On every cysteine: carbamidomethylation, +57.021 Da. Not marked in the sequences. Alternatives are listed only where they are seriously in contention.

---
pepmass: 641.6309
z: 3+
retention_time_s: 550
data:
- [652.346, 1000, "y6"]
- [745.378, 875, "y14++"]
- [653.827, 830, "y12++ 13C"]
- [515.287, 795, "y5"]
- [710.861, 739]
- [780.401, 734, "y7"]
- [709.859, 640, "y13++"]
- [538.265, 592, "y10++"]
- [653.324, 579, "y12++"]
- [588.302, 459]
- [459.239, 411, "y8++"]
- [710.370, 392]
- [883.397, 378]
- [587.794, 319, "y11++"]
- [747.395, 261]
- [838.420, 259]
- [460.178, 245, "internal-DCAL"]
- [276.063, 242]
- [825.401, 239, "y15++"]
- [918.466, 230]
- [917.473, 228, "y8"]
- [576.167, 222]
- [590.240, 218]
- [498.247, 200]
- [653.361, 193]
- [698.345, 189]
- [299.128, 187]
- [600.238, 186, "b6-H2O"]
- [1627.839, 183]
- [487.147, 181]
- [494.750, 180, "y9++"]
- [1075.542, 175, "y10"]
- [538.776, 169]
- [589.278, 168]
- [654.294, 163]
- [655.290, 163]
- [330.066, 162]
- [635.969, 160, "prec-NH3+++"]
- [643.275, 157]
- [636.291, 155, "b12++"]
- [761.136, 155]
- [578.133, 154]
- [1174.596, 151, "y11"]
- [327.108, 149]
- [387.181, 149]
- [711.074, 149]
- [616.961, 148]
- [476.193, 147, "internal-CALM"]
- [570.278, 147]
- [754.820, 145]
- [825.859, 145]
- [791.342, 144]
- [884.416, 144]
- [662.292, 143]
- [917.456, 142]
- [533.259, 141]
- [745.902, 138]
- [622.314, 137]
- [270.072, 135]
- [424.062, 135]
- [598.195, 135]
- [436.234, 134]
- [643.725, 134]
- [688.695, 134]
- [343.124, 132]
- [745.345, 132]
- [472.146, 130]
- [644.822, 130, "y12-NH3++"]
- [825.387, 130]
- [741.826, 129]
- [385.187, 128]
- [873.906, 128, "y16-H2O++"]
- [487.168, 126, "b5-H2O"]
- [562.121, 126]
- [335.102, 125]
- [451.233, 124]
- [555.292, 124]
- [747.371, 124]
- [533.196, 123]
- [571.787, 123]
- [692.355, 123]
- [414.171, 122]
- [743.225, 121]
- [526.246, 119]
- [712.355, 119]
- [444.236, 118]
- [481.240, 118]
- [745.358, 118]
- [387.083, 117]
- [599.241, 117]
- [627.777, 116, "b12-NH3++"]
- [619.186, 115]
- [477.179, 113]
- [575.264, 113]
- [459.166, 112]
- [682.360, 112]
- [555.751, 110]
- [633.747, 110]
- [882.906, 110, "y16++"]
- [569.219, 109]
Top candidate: GTDCALMVSAHQHPATAR
Posterior probability: 99%
PTMs: only the fixed ones; Intensity explained: 43%; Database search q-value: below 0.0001

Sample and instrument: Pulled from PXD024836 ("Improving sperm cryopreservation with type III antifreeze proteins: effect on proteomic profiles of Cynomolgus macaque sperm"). Sample details: organism: Macaca fascicularis; material: sperm. Digestion enzyme: trypsin. Tandem mass spectra were obtained on timsTOF Pro.